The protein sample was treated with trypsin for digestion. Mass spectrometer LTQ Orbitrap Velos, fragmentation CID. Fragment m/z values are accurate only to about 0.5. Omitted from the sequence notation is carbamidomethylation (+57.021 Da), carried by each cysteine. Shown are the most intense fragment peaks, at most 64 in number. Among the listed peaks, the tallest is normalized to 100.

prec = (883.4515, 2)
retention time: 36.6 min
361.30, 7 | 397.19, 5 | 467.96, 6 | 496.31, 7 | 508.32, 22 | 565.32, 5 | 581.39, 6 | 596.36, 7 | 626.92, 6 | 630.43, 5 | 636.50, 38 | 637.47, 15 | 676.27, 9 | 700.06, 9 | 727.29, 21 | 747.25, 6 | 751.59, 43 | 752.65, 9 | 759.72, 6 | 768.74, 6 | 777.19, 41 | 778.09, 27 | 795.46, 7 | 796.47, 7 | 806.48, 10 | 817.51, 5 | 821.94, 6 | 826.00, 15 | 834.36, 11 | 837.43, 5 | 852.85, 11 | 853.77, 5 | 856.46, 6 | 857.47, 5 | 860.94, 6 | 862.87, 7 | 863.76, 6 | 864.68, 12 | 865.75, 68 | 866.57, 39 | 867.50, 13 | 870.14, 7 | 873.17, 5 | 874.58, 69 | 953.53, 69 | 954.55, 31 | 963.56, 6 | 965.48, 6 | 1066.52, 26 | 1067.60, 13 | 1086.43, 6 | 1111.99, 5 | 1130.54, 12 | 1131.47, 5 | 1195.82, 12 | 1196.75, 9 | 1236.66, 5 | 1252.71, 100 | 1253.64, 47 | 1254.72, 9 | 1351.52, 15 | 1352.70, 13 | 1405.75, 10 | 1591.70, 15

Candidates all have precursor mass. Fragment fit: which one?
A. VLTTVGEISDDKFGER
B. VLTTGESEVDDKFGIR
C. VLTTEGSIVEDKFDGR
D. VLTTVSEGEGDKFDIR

The answer is A. Totals of matched b and y ions: 20 for A, 9 for B, 10 for C and 9 for D.

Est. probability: 99%
Assignments:
1252.71: y11
953.53: y8
874.58: prec-18(2+)
1253.64: y11 13C
751.59: y6
636.50: y5
954.55: y8 13C
1066.52: y9
508.32: y4
727.29: y13(2+)
1351.52: y12
637.47: y5 13C
1591.70: b15
1067.60: y9 13C
1352.70: y12 13C
1195.82: y10
1130.54: b11
834.36: y15(2+)
1405.75: b13
676.27: y12(2+)
752.65: y6 13C
1196.75: y10 13C
795.46: b8-18
361.30: y3
496.31: b5-18
626.92: y11(2+)
397.19: b4-18
1131.47: b11 13C